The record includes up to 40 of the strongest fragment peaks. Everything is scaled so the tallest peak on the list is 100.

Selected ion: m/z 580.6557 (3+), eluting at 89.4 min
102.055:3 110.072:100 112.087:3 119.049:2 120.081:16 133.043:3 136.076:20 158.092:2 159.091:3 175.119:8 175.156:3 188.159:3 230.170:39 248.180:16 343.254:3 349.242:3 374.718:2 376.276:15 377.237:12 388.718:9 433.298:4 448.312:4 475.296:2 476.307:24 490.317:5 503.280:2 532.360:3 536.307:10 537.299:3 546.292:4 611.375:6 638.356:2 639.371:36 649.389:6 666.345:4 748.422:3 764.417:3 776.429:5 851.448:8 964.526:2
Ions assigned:
y(1): 376.276
y(2): 536.307
y(3): 649.389
y(4): 764.417
y(5): 851.448
y(6): 964.526
b(1): 377.237
b(2): 476.307
b(3): 639.371
b(4): 776.429
b(4)²⁺: 388.718
b(7)²⁺: 546.292
a(1): 349.242
a(2): 448.312
a(3): 611.375
H immonium: 110.072
F immonium: 120.081
C(cam) immonium: 133.043
Y immonium: 136.076
cleaved tag: 230.170
Possible identities:
1. [TMT6plex]-FVYHLSDLC[Carbamidomethyl]K[TMT6plex] (confidence 0.99)
Mass error: -1.7 ppm; Explained intensity: 82%; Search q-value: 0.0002; Species: Canis lupus; Order taken from the database: none

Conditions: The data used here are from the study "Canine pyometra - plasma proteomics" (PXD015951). The sample analysed here came from Canis lupus familiaris. Recorded for this sample: material: blood plasma. Proteolysis: trypsin. The spectra were recorded on Q Exactive Plus.